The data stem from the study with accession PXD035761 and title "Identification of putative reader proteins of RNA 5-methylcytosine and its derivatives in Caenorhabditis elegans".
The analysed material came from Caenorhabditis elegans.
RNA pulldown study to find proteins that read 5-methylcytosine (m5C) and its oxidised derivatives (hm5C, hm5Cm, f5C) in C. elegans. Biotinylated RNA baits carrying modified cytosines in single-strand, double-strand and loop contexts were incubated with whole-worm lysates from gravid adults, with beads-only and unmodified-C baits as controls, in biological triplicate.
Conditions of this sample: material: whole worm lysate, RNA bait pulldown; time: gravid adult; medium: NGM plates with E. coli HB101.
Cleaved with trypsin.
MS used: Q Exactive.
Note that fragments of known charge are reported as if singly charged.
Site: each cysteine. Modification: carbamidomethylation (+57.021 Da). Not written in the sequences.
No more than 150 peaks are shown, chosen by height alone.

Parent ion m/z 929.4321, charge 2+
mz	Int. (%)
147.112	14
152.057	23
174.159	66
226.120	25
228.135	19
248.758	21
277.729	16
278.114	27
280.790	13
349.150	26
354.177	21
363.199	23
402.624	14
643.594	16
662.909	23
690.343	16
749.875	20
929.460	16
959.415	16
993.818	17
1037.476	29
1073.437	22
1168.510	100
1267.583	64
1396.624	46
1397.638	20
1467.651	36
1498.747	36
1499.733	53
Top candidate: IGGYAEVMQEELDFEK
Match confidence: 90%
Modified residues: none | Chemical formula: C82H124N18O29S | Share of listed intensity explained: 48% | From protein: Vang-like protein (vang-1, H2KY90) | Taxon: Caenorhabditis elegans | Precursor neutral mass: 1856.850 Da | Stretches of unproven order: I1-G3, Q9-E15
Peak assignments:
| m/z | ion |
|---|---|
| 147.112 | y(1) |
| 228.135 | b(3) |
| 278.114 | int GGY |
| 349.150 | int GGYA |
| 690.343 | b(7) |
| 1037.476 | y(8) |
| 1168.510 | y(9) |
| 1267.583 | y(10) |
| 1396.624 | y(11) |
| 1397.638 | y(11)+i |
| 1467.651 | y(12) |